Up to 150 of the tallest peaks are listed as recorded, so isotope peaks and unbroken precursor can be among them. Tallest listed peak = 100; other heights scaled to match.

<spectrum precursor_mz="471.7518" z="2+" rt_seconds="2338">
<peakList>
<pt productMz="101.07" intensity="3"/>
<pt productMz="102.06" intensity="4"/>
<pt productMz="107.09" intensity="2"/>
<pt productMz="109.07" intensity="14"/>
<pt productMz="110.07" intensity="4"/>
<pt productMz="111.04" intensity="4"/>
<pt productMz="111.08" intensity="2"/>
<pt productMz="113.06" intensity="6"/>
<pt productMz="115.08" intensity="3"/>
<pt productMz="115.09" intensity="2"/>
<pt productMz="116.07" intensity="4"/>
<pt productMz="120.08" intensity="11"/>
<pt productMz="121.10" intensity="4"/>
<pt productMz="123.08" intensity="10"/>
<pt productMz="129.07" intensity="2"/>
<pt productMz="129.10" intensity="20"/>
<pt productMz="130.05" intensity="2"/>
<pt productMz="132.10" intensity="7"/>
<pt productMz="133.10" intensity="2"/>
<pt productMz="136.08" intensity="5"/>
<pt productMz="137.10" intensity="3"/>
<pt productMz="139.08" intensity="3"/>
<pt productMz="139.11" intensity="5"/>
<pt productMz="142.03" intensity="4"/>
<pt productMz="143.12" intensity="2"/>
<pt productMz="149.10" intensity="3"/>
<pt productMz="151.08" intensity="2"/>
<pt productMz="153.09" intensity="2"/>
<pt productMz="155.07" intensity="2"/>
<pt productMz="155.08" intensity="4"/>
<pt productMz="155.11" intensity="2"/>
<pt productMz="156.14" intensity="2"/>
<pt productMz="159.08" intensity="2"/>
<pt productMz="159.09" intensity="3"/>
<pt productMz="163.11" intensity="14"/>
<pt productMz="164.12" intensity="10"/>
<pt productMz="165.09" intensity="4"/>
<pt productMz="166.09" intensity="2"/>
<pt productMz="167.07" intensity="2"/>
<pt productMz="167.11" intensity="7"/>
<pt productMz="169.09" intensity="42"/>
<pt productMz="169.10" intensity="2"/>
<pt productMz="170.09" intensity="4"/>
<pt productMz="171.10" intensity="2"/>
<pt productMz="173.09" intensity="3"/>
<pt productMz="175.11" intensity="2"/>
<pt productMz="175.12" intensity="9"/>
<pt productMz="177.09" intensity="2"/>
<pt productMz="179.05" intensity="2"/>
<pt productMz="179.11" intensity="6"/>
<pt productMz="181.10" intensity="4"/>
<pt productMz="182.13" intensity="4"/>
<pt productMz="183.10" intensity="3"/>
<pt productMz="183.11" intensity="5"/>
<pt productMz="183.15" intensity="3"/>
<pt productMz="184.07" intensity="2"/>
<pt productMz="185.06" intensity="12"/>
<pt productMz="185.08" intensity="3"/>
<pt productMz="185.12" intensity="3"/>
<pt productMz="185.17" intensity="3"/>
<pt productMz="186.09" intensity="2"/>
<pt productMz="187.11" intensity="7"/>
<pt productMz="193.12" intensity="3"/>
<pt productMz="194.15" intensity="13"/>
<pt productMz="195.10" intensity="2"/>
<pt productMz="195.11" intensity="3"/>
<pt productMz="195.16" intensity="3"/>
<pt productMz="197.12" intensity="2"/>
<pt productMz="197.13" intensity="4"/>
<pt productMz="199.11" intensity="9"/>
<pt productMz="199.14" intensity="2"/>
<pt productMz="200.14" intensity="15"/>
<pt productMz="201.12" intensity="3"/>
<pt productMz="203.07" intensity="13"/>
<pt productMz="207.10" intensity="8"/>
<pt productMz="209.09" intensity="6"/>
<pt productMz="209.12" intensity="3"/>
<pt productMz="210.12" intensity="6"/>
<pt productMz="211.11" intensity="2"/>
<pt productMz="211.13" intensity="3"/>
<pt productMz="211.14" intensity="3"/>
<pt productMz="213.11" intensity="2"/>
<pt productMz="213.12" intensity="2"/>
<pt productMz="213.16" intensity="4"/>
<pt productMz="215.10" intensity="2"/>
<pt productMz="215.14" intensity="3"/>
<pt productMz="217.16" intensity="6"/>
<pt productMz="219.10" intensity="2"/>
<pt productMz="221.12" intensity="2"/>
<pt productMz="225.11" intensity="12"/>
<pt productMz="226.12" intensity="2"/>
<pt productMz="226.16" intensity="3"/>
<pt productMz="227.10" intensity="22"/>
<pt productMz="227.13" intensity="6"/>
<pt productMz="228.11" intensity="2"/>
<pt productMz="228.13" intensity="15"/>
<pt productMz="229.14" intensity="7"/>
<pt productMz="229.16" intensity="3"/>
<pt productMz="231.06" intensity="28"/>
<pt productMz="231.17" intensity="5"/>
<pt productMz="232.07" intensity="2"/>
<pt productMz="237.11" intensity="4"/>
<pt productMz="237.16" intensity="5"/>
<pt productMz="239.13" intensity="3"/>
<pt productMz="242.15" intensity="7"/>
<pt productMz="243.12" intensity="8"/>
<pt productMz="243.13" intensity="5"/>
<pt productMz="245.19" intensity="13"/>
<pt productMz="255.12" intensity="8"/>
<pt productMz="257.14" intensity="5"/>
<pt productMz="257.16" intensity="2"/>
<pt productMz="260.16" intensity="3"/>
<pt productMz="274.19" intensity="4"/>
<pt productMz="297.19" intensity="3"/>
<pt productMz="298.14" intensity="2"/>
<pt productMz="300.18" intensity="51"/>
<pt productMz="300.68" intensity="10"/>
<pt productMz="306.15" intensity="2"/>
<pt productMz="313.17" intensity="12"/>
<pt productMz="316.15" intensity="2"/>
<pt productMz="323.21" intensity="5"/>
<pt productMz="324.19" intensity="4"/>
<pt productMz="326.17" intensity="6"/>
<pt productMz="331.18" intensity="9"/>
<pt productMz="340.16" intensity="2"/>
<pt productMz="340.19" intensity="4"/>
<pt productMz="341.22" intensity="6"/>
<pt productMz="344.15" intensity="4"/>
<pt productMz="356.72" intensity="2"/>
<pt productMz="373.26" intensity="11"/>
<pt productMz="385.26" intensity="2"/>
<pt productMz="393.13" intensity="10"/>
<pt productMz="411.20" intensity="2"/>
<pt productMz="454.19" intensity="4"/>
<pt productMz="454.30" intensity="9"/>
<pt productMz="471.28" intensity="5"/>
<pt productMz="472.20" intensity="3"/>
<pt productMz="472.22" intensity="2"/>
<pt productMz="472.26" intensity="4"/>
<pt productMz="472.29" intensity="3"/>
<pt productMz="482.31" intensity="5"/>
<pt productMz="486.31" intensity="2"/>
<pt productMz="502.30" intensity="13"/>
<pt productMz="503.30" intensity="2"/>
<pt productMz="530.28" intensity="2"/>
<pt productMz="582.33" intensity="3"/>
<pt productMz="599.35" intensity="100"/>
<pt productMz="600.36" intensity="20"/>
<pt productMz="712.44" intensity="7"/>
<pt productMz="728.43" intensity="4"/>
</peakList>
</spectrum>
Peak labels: [(175.12, "y1 +R"), (274.19, "y2 +V"), (373.26, "y3 +V"), (502.30, "y4 +E"), (599.35, "y5 +P"), (300.18, "y5²⁺"), (712.44, "y6 +L"), (356.72, "y6²⁺"), (231.06, "b2 +DD"), (344.15, "b3 +L"), (257.16, "y2-NH3"), (582.33, "y5-NH3"), (203.07, "a2"), (316.15, "a3"), (326.17, "int. DLP"), (340.19, "int. LPE"), (102.06, "imm. E"), (232.07, "b2 13C"), (300.68, "y5²⁺ 13C"), (503.30, "y4 13C"), (600.36, "y5 13C")]
Putative IDs: {"DDLPEVVR": "99%"}
PTMs: none; Monoisotopic mass: 941.4818 Da; Precursor error: +7.7 ppm; Bond coverage: 6 of 7; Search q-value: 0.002; Protein: D-beta-hydroxybutyrate dehydrogenase, mitochondrial (Bdh1, Q80XN0); Residues: 262-269; Organism: Mus musculus; Measured neutral mass: 941.489 Da

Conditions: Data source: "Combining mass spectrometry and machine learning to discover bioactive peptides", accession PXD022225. The sample was sourced from Mus musculus. Experimental condition: material: brain; strain: C57BL/KS; genotype: Lepr db/+; health: lean control; time: age 15 weeks. Undigested sample; no protease applied. Dissociation method: HCD.